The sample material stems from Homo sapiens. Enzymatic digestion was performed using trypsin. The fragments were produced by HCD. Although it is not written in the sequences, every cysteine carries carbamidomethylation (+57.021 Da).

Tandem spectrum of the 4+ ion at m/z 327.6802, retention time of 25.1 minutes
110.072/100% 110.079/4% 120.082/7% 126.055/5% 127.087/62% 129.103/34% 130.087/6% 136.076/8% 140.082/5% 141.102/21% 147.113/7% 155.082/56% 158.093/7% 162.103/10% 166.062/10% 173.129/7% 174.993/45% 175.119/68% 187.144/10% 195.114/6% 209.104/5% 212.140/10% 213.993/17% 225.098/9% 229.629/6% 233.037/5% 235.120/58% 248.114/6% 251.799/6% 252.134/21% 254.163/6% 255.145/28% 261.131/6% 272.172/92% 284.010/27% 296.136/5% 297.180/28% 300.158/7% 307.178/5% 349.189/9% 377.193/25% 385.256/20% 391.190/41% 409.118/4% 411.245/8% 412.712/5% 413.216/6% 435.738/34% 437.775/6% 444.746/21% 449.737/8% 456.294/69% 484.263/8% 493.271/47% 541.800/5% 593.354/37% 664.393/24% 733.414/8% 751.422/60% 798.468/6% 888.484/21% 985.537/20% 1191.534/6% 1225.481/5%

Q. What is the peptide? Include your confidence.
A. APGPPHSAHALPR (0.99)

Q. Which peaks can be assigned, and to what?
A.
175.119  y1
272.172  y2
385.256  y3
456.294  y4
593.354  y5
297.180  y5^2+
664.393  y6
751.422  y7
888.484  y8
444.746  y8^2+
985.537  y9
493.271  y9^2+
541.800  y10^2+
158.093  y1-NH3
254.163  y2-H2O
255.145  y2-NH3
733.414  y7-H2O
435.738  y8-H2O^2+
484.263  y9-H2O^2+
141.102  a2
127.087  internal PG-CO
155.082  internal PG
195.114  internal PP
209.104  internal AH
225.098  internal HS
235.120  internal PH
252.134  internal PGP
296.136  internal HSA
349.189  internal PGPP
110.072  imm H

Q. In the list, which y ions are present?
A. y1, y2, y3, y4, y5, y6, y7, y8, y9 and y10.